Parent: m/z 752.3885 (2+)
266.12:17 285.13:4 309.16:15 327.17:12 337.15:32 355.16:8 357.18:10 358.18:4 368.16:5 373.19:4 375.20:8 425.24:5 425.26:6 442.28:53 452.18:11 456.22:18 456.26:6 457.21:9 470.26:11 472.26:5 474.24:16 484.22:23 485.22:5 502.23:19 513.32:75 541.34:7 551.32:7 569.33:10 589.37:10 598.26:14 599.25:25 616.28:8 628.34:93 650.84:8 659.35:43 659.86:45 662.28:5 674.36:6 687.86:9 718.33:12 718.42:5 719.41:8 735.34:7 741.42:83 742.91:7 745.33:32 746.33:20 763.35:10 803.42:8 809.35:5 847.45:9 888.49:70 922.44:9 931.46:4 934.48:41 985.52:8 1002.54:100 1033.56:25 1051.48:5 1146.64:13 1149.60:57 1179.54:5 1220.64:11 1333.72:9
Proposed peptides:
* EGPAFNFLDAPAVR - very strong, 99%
Molecular formula: C69H102N18O20
Theoretical neutral mass: 1502.7518 Da
Error: +7.1 ppm
Share of listed intensity explained: 72%
Bonds covered: 10 of 13
Organism: Homo sapiens
Order not shown by the fragments: P11-R14
Ion assignments:
y4	442.28
y5	513.32
y6	628.34
y7	741.42
y8	888.49
y9	1002.54
y10	1149.60
y11	1220.64
y12++	659.35
y13++	687.86
b4	355.16
b5	502.23
b6	616.28
b7	763.35
y4-NH3	425.26
y9-NH3	985.52
y12-NH3++	650.84
b3-H2O	266.12
b4-H2O	337.15
b5-H2O	484.22
b6-H2O	598.26
b6-NH3	599.25
b7-H2O	745.33
a4	327.17
a5	474.24
a7	735.34
GPAF internal	373.19
y12++ isotope	659.86

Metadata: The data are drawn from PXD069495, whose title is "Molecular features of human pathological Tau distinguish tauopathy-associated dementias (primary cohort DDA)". In terms of species, the sample is from Homo sapiens. Sample conditions: material: cerebral cortex; clinical group: chronic traumatic encephalopathy; extract: sarkosyl-insoluble fraction. Proteolytic enzyme: trypsin. Mass spectrometer: timsTOF Pro.